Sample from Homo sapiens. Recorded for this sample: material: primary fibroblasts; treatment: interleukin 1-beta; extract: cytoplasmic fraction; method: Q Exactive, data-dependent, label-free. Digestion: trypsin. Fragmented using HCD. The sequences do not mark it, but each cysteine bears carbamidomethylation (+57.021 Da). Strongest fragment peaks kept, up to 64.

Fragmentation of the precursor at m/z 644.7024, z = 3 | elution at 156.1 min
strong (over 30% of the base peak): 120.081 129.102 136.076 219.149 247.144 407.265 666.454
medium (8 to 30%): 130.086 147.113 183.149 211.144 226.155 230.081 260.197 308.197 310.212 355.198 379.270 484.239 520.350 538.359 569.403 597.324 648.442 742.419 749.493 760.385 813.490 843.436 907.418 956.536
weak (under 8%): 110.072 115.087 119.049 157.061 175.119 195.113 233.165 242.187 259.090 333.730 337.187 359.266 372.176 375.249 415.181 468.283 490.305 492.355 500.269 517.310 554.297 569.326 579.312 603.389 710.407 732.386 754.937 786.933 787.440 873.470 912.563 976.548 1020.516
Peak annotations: 120.08 -> imm F; 129.10 -> y1-H2O; 130.09 -> y1-NH3; 136.08 -> imm Y; 147.11 -> y1; 183.15 -> internal-LP-CO; 195.11 -> internal-PP; 211.14 -> internal-LP; 219.15 -> a2; 226.16 -> internal-PK; 242.19 -> y2-H2O; 247.14 -> b2; 259.09 -> internal-EE; 260.20 -> y2; 308.20 -> internal-PPL; 310.21 -> internal-PLV; 333.73 -> y6++; 337.19 -> internal-PKE-H2O; 355.20 -> internal-PKE; 359.27 -> y3; 372.18 -> internal-EEL; 407.27 -> internal-PPLV; 468.28 -> internal-LPKE; 484.24 -> internal-PKEE; 500.27 -> internal-KEEL; 520.35 -> internal-PPLVI; 569.40 -> y5; 597.32 -> internal-PKEEL; 666.45 -> y6; 749.49 -> y7-CH4SO; 754.94 -> y13-CH4SO++; 760.39 -> internal-PKEELY; 786.93 -> y13++; 787.44 -> y13++ isotope; 813.49 -> y7; 956.54 -> b8; 976.55 -> y8
Proposed sequence: VFLPKEELYM(ox)PPLVIK
P(correct): 99%
Elemental formula: C94H150N18O23S
Calculated monoisotopic mass: 1931.0842 Da
Precursor error: +0.6 ppm
Source protein: Myoferlin (MYOF, Q9NZM1)
Location: 1361-1376
Protein's organism: Homo sapiens
Neutral mass: 1931.085 Da